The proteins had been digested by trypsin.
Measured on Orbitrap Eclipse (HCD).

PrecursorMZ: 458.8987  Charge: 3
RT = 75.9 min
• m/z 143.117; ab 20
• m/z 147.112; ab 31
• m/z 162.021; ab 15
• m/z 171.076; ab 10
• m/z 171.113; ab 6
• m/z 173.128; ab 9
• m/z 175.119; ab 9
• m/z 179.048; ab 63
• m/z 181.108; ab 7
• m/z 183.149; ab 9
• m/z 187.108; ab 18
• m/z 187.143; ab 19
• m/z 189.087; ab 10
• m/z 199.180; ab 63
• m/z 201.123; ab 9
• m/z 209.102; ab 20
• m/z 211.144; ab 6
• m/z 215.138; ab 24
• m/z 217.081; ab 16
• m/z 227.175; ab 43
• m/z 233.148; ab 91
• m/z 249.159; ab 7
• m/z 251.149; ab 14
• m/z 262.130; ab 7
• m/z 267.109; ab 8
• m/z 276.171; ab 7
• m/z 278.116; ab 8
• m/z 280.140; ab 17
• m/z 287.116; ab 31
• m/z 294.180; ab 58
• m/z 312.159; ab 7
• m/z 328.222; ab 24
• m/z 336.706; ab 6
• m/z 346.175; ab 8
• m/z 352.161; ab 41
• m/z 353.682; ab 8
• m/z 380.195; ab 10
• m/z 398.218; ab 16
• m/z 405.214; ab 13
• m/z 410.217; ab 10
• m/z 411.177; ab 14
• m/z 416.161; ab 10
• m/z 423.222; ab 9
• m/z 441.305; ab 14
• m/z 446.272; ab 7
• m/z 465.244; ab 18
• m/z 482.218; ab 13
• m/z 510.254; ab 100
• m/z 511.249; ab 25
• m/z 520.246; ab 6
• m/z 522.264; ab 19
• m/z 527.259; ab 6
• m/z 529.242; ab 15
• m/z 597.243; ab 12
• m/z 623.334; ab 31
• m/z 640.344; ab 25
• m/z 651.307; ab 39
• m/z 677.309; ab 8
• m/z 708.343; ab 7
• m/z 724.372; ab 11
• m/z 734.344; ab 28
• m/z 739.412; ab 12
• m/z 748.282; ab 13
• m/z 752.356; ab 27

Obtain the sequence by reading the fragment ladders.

A neutral mass of 1373.674 Da follows from the precursor at m/z 458.8987 with charge 3+.

The y series goes from the C-terminus, and its starting value is water plus a proton (19.018):
y1 147.112: +128.094 = K
y2 294.180: +147.068 = F
y3 423.222: +129.042 = E
y4 510.254: +87.032 = S
y5 623.334: +113.080 = L/I
End of the y ladder to MH+: 751.35 = residues not identified by this step

b ladder as read from the N-terminus, with a proton (1.007) as the base:
b? 352.161: +351.154 = residues not identified by this step
b? 465.244: +113.083 = L/I
b? 522.264: +57.020 = G
b? 651.307: +129.043 = E
b? 752.356: +101.049 = T

These steps get as far as [351.154 Da]LGETLSEFK, leaving the gaps open. L is written for L/I.

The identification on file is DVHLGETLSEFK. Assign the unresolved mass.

DVH weighs 351.154, for the gap of 351.154.
Calculated mass 1373.683 Da; observed 1373.674 Da.

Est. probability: 0.99
Explained peaks:
147.112  y1
187.108  a2
276.171  y2-H2O
294.180  y2
352.161  b3
405.214  y3-H2O
423.222  y3
465.244  b4
510.254  y4
522.264  b5
623.334  y5
651.307  b6
734.344  b7-H2O
752.356  b7